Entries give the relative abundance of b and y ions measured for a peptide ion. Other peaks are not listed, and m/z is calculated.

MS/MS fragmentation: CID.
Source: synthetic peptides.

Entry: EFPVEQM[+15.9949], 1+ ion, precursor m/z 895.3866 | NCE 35
277.12 2 b2
294.11 5 y2
423.15 5 y3
602.28 7 b5
619.28 100 y5
730.34 12 b6

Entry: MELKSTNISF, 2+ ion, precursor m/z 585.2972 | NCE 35
166.09 6 y1
253.12 62 y2
261.09 26 b2
295.15 5 b5++
366.20 6 y3
374.17 16 b3
398.71 2 y7++
402.70 11 b7++
455.26 4 y8++
459.24 23 b8++
480.25 18 y4
502.27 100 b4
519.78 5 y9++
589.30 1 b5
668.33 7 y6
690.35 14 b6
796.42 17 y7
804.39 20 b7
909.50 31 y8
917.48 94 b8
1004.51 29 b9
1038.55 5 y9

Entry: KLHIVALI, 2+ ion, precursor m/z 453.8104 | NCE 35
132.10 2 y1
242.19 2 b2
245.19 8 y2
316.22 4 y3
331.72 5 b6++
379.25 6 b3
388.26 100 b7++
389.76 3 y7++
415.29 6 y4
492.33 6 b4
528.38 3 y5
591.40 12 b5
662.43 14 b6
665.43 3 y6
775.52 27 b7
778.52 2 y7

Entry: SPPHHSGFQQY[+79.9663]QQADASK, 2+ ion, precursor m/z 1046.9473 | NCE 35
305.18 3 y3
419.20 5 b4
420.21 2 y4
491.25 3 y5
556.26 2 b5
619.30 3 y6
643.29 2 b6
837.85 7 y14++
847.38 5 b8
894.86 14 b15++
906.38 22 y15++
930.38 4 b16++
954.90 100 y16++
973.89 2 b17++
975.44 5 b9
990.39 3 y8
1003.43 15 y17++
1103.50 4 b10
1246.51 1 y10
1346.53 2 b11
1393.58 1 y11
1450.60 6 y12
1474.59 3 b12
1537.63 8 y13
1602.65 3 b13
1673.69 2 b14
1674.69 4 y14
1788.71 5 b15
1811.75 16 y15
1908.80 2 y16

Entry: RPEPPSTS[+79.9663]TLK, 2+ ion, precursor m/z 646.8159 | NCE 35
254.16 66 b2
260.20 3 y2
289.16 21 b5++
315.15 2 y5++
358.66 2 y6++
361.24 17 y3
383.20 100 b3
407.19 2 y7++
466.70 3 b8++
480.26 3 b4
517.22 5 b9++
528.24 10 y4
568.77 4 y10++
573.76 25 b10++
577.31 15 b5
629.29 58 y5
664.34 9 b6
716.32 6 y6
765.39 13 b7
813.38 14 y7
910.43 90 y8
932.39 3 b8
1033.44 7 b9
1039.47 11 y9
1136.52 9 y10
1146.52 21 b10

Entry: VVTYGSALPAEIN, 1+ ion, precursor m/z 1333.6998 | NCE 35
543.28 100 y5
656.36 31 y6
678.35 9 b7
727.40 3 y7
791.43 58 b8
814.43 4 y8
871.45 14 y9
888.48 3 b9
959.52 10 b10
1034.52 14 y10
1088.56 44 b11
1135.56 21 y11
1201.65 85 b12